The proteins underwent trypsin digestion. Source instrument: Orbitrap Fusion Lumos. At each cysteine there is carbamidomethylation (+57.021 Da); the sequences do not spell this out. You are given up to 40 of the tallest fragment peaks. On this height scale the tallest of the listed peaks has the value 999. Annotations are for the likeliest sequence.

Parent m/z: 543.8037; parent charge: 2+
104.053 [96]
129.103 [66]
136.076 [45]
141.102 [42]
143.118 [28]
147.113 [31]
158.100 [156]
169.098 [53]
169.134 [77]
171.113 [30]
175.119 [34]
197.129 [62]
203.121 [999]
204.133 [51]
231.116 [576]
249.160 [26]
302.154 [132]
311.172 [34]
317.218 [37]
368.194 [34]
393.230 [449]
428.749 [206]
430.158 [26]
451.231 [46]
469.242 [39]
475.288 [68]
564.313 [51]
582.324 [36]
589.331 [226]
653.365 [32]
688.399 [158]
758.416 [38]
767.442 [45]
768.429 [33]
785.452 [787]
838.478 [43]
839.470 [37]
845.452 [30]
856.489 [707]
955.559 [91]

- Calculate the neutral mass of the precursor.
  The m/z less the proton mass (1.00728), all multiplied by 2, is 1085.593 Da.

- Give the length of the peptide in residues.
  The peptide is 11 residues long.

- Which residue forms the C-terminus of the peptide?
  Lysine, written K.

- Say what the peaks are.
  immonium M 104.053, y1-H2O 129.103, internal AP-CO 141.102, internal VA-CO 143.118, y1 147.113, internal AP 169.098, internal PV-CO 169.134, internal VA 171.113, internal PV 197.129, a2 203.121, y2 204.133, b2 231.116, b3 302.154, internal PVN 311.172, y3 317.218, internal PVNG 368.194, y8++ 393.230, y9++ 428.749, internal PVNGT 469.242, y5 475.288, internal PVNGTI 582.324, y6 589.331, y7 688.399, y8-H2O 767.442, y8-NH3 768.429, y8 785.452, y9-H2O 838.478, y9-NH3 839.470, y9 856.489, y10 955.559

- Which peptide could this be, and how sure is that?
  MVAPVNGTIGK
Certainty: confident

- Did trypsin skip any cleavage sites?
  The peptide contains none.

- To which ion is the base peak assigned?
  The peak at m/z 203.121 is assigned to a2, which represents the first 2 residues (MV), charge 1+, minus CO.

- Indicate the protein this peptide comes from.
  PTS system glucose-specific EIIA component (VC_0964, Q9KTD8), residues 60 to 70.